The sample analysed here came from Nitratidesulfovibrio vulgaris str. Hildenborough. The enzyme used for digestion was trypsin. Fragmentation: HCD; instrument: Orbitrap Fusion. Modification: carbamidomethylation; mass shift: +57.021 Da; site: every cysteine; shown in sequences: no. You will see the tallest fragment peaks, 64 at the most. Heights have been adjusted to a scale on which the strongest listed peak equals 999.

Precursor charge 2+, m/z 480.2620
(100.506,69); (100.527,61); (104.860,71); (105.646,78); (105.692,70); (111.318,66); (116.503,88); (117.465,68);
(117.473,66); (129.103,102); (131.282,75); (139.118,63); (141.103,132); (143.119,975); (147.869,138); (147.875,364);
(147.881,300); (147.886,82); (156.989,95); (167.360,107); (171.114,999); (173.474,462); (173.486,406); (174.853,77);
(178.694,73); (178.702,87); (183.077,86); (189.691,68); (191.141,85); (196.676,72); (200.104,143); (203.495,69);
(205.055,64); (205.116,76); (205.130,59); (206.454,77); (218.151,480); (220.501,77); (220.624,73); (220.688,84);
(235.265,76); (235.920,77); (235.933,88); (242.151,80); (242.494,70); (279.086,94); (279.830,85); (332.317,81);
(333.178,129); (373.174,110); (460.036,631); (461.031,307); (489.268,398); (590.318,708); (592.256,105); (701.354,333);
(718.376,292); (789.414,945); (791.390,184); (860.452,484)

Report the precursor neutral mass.
Applying (m/z − 1.00728) × 2 yields 958.509 Da.

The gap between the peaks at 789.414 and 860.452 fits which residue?
Between the peaks lies a gap of 71.038, matching alanine (A), for which the residue mass is 71.037.

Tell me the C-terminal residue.
Lysine, written K.

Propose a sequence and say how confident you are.
1) VAAQTGVDAK [very high]

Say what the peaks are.
171.114 = b2; 143.119 = a2; 789.414 = y8; 590.318 = y6; 860.452 = y9; 218.151 = y2; 489.268 = y5; 701.354 = y7-NH3; 718.376 = y7; 200.104 = internal AQ; 333.178 = y3; 373.174 = internal TGVD; 129.103 = y1-H2O; 242.151 = b3